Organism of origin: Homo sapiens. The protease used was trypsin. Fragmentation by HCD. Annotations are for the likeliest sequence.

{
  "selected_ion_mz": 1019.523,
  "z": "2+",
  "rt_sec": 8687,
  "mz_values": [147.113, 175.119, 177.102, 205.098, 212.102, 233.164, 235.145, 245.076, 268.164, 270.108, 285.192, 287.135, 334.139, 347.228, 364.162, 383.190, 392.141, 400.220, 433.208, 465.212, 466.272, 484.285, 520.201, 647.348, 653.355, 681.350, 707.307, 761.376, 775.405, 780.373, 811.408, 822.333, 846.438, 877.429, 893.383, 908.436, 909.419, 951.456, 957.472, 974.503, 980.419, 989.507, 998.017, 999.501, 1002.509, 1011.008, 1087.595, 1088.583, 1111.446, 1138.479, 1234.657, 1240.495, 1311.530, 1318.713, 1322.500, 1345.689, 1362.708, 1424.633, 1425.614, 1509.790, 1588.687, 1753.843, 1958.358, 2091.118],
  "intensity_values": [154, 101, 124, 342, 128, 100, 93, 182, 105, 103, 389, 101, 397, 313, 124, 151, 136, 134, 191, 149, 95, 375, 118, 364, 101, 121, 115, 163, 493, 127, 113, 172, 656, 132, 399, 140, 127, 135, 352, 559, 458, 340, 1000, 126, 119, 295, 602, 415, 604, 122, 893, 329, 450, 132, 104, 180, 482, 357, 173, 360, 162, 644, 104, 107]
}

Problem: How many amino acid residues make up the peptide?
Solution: The peptide is 16 residues long.

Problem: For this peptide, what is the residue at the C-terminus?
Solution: Lysine [K].

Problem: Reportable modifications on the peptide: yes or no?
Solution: Yes, namely carbamylation on the N-terminus.

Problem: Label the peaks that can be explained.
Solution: [(147.113, "y1"), (347.228, "y3"), (484.285, "y4"), (647.348, "y5"), (775.405, "y6"), (846.438, "y7"), (974.503, "y8"), (1087.595, "y9"), (1234.657, "y10"), (1362.708, "y11"), (1509.790, "y12"), (1753.843, "y14"), (877.429, "y14^2"), (285.192, "b2"), (400.220, "b3"), (951.456, "b7"), (466.272, "y4-H2O"), (957.472, "y8-NH3"), (1345.689, "y11-NH3"), (811.408, "y13-NH3^2"), (268.164, "b2-NH3"), (383.190, "b3-NH3"), (1011.008, "parent-NH3^2"), (245.076, "internal-DE"), (520.201, "internal-DEFQ")]

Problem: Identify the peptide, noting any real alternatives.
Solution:
- [+43.0058]-IKDEFQFLQAQYHSLK (98%)

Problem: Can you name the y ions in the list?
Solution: y1, y3, y4, y5, y6, y7, y8, y9, y10, y11, y12 and y14.